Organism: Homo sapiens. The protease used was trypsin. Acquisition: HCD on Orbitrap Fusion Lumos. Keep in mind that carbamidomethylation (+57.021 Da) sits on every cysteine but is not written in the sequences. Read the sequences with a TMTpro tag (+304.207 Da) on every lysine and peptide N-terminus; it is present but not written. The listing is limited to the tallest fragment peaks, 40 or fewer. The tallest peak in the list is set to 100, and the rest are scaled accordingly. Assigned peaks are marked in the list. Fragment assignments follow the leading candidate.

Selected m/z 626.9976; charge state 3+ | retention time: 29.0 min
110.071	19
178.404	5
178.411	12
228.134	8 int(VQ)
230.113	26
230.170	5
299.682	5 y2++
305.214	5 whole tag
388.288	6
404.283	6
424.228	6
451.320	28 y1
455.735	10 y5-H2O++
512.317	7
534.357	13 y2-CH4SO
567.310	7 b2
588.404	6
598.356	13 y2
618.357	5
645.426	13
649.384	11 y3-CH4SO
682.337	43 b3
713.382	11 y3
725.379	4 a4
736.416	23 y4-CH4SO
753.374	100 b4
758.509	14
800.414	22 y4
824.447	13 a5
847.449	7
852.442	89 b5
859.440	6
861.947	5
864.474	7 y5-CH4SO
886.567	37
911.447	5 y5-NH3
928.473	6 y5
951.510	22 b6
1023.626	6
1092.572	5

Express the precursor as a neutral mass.
The m/z less the proton mass (1.00728), all multiplied by 3, is 1877.971 Da.

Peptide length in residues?
It has 11 residues.

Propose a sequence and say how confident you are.
1. FDDAVVQSDM[+15.9949]K - 0.99

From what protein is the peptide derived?
Heat shock cognate 71 kDa protein (HSPA8, P11142), residues 78 to 88.

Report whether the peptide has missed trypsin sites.
Missed sites: 0.

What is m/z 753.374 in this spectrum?
The identity of the m/z 753.374 peak is b4: the first 4 residues (FDDA), charge 1+.

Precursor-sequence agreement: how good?
m/z calculated: 626.9969. Resulting error: +1.0 ppm.